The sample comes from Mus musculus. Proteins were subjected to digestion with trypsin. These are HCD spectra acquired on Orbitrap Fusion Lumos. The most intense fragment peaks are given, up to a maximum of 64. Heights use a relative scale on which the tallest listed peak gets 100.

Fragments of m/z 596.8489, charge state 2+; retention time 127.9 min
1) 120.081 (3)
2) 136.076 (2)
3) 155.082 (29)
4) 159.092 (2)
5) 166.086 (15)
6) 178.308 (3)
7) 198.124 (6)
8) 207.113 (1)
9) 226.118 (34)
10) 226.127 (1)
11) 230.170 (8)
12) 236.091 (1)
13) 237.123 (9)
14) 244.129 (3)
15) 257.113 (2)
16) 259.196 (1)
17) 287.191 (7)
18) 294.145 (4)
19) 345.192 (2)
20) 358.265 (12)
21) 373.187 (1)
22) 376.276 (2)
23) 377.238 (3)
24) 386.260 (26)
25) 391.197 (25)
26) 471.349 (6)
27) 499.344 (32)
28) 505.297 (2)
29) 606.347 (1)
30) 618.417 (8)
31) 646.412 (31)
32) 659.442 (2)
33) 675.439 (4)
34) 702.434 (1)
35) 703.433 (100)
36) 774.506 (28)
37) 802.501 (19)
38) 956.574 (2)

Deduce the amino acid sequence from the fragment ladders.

The precursor ion (m/z 596.8489, charge 2+) has a neutral mass of 1191.683 Da.

We read the y series from the C-terminus, starting from water plus a proton (19.018):
y1 166.086: +147.068 = F
y2 237.123: +71.037 = A
y3 294.145: +57.022 = G
y4 391.197: +97.052 = P
From the last y ion up to MH+: 801.49 = a gap of unknown composition

b series | from N-terminus | start H+ (1.007):
b1 287.191: +286.184 = G with the terminal +229.16
b2 386.260: +99.069 = V
b3 499.344: +113.084 = L/I
b4 646.412: +147.068 = F
b5 703.433: +57.021 = G
b6 802.501: +99.068 = V
b8 956.574: +154.073 = perhaps G + P (order unknown)
MH+ - H2O - last b ion: 218.11 = perhaps A + F (order unknown)

The spectrum matches [+229.1629]-GVLFGVPGAF, whose calculated mass is 1191.685 Da. The masses do not tell L from I, so that choice is not read from the ladders.

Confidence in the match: 0.99
What each peak is:
| m/z | ion |
|---|---|
| 703.43 | b5 |
| 226.12 | int PGA |
| 499.34 | b3 |
| 646.41 | b4 |
| 155.08 | int PG |
| 774.51 | a6 |
| 386.26 | b2 |
| 391.20 | y4 |
| 802.50 | b6 |
| 166.09 | y1 |
| 358.27 | a2 |
| 237.12 | y2 |
| 618.42 | a4 |
| 230.17 | intact tag |
| 287.19 | b1 |
| 471.35 | a3 |
| 675.44 | a5 |
| 294.15 | y3 |
| 120.08 | Imm-F |
| 956.57 | b8 |
| 373.19 | y4-H2O |
| 259.20 | a1 |